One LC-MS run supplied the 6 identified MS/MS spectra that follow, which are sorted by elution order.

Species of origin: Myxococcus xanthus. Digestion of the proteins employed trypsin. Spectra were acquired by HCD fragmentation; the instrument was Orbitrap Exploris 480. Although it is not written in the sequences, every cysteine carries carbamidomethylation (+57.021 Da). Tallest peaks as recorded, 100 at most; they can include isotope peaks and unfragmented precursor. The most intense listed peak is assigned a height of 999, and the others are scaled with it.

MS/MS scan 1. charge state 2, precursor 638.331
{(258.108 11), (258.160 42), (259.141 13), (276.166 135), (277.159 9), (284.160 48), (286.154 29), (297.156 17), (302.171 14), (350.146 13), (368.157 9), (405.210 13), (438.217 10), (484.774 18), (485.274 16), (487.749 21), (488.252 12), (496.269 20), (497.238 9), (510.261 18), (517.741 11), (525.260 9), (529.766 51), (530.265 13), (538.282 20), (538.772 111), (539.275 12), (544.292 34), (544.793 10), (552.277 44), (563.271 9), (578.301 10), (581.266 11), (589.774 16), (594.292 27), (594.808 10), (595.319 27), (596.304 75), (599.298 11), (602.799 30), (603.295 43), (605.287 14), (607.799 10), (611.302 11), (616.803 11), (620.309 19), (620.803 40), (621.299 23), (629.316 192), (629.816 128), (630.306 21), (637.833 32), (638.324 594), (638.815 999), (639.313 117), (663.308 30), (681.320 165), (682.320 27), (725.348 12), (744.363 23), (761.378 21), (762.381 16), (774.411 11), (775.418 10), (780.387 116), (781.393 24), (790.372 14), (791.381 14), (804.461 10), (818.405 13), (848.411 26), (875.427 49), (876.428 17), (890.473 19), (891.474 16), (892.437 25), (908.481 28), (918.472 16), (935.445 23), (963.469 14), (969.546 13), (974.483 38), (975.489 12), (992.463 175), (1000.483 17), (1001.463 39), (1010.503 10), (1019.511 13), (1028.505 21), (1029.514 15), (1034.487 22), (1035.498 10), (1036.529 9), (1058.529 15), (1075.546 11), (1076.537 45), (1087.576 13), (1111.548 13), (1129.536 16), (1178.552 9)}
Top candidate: LGAAATDLASTER
Confidence: probable, 90%
Labelled peaks:
286.154	y2-H2O
405.210	y3
438.217	y8-NH3 2+
563.271	y5
629.316	parent-H2O 2+
629.816	parent-H2O 2+ isotope
638.324	parent 2+
791.381	y7
875.427	y8-NH3
876.428	y8-NH3 isotope
892.437	y8
963.469	y9
1034.487	y10
1035.498	y10 isotope
Probable second peptide in the scan: VWGSSGVEEATR, charge 2, m/z 639.31; its peaks: y2 276.166, y5 605.287, y7 761.378, y8 848.411, y9 935.445, y10 992.463

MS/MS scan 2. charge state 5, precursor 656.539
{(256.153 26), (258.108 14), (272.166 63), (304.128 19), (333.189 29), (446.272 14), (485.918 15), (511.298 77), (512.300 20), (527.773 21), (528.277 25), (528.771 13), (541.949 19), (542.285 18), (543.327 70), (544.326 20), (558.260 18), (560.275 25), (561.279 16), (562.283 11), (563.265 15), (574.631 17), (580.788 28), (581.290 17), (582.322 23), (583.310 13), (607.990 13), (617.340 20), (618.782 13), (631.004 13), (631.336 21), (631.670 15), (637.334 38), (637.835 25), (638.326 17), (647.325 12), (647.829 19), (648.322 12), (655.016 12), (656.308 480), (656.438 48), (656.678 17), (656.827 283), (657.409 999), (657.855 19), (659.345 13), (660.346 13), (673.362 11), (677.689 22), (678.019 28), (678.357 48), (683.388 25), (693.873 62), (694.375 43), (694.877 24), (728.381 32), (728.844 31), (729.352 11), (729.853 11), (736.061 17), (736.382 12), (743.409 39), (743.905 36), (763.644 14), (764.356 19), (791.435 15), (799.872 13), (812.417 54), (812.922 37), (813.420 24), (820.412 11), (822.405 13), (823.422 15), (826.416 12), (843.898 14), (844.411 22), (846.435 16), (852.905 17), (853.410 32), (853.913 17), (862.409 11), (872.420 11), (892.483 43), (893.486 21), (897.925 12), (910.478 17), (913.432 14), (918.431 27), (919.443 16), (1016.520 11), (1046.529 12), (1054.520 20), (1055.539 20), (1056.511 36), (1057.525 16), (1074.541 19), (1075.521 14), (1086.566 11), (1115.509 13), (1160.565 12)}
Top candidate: EVGRPDGSYIKFDGNSAVLINKDMEPIGTR
Confidence: probable, 90%
Labelled peaks:
272.166	y5 2+
333.189	y3
446.272	y4
543.327	y5
544.326	y5 isotope
580.788	y10 2+
581.290	y10 2+ isotope
637.334	y11 2+
637.835	y11 2+ isotope
693.873	y12 2+
694.375	y12 2+ isotope
694.877	y12 2+ 2nd isotope
743.409	y13 2+
743.905	y13 2+ isotope
820.412	parent 4+
852.905	b16-H2O 2+
853.410	b16-NH3 2+
853.913	b16-NH3 2+ isotope
918.431	y8
1046.529	y9
1056.511	b10-H2O
1074.541	b10
1160.565	y10

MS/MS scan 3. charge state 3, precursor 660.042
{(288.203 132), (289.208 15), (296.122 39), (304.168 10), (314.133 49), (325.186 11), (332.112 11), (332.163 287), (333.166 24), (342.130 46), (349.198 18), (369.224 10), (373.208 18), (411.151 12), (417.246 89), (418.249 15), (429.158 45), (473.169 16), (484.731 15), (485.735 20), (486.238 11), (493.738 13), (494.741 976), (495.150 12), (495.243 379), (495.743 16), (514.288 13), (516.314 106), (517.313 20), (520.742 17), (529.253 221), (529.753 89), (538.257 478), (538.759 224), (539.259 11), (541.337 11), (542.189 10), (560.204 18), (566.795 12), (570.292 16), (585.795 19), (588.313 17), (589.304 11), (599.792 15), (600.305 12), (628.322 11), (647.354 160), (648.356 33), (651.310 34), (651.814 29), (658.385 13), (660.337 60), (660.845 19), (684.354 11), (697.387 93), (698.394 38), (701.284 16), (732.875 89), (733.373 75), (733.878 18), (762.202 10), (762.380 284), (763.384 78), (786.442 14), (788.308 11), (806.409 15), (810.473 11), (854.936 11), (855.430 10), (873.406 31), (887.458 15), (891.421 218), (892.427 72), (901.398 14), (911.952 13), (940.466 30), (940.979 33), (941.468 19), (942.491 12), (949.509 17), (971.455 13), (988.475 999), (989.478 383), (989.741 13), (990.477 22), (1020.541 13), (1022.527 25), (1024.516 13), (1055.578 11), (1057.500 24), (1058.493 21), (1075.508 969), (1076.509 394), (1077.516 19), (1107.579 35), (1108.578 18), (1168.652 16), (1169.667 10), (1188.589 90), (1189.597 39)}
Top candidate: LTDQAVKEGILIPLNPEK
Confidence: probable, 90%
Labelled peaks:
349.198	y6 2+
373.208	y3
529.253	b5
628.322	b6
697.387	y6
698.394	y6 isotope
810.473	y7
942.491	b9
1055.578	b10
1168.652	b11
Probable second peptide in the scan: MLSPEDMVELR, charge 2, m/z 660.32; its peaks: y2 288.203, b3 332.163, y3 417.246, y4 516.314, y5 647.354, y6 762.380, y7 891.421, y8 988.475, y9 1075.508, y10 1188.589

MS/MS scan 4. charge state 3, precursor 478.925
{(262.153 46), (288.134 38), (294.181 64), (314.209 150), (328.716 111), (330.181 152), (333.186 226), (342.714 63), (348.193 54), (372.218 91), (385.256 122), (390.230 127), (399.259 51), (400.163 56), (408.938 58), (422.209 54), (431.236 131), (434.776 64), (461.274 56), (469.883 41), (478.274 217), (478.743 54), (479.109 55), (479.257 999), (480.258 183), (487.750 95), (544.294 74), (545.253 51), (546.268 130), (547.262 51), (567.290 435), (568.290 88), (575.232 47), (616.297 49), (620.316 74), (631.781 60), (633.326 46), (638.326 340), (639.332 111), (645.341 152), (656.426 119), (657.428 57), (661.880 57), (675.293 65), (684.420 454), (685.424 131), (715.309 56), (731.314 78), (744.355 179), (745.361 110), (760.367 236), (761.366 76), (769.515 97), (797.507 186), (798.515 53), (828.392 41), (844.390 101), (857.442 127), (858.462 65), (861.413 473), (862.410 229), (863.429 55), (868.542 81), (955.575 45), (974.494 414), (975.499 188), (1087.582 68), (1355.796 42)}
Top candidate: FSLILTDVDHFK
Confidence: secure, 99%
Labelled peaks:
294.181	y2
314.209	int. SLI
330.181	b3-H2O
348.193	b3
400.163	int. DHF
422.209	y7-H2O 2+
431.236	y3
461.274	b4
487.750	y8 2+
544.294	y9 2+
546.268	y4
645.341	y5
760.367	y6
761.366	y6 isotope
844.390	y7-NH3
861.413	y7
862.410	y7 isotope
974.494	y8
975.499	y8 isotope
1087.582	y9
Probable second peptide in the scan: LLRPGFLASFASR, charge 3, m/z 478.94; its peaks: y2 262.153, y3 333.186, y4 480.258, y5 567.290, y6 638.326, b6 684.420, b7 797.507, b8 868.542, b9 955.575

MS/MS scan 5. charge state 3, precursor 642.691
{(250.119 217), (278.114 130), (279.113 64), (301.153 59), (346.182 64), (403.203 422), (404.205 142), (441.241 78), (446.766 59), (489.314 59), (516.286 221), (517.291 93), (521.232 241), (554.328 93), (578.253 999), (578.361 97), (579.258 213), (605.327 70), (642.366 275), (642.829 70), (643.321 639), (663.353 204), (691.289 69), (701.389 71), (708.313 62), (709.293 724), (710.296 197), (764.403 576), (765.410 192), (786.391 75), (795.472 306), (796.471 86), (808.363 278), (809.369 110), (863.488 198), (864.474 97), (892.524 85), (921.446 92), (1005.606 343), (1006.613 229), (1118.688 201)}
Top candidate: AGIAQLQLPLLVMGGSSDR
Confidence: probable, 90%
Labelled peaks:
441.241	b5
521.232	y5
554.328	b6
578.253	y6
579.258	y6 isotope
691.289	y7-H2O
709.293	y7
710.296	y7 isotope
795.472	b8
796.471	b8 isotope
808.363	y8
809.369	y8 isotope
892.524	b9
921.446	y9
1005.606	b10
1006.613	b10 isotope
1118.688	b11
Probable second peptide in the scan: NYTTEVVANAVTFLGGGGR, charge 3, m/z 642.66; its peaks: b2 278.114, y4 346.182, y5 403.203, y6 516.286, y7 663.353, y8 764.403

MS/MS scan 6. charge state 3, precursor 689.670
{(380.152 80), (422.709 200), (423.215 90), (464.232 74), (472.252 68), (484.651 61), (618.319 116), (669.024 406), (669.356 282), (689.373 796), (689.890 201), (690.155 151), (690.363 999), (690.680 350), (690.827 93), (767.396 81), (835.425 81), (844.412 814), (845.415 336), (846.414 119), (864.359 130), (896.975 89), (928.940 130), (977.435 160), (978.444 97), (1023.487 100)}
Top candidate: M[Oxidation]GSSGIWELFVPEVGEGTR
Confidence: probable, 90%
Labelled peaks:
422.709	y8 2+
472.252	y9 2+
618.319	y6
844.412	y8
845.415	y8 isotope
846.414	y8 2nd isotope
864.359	b8
977.435	b9
978.444	b9 isotope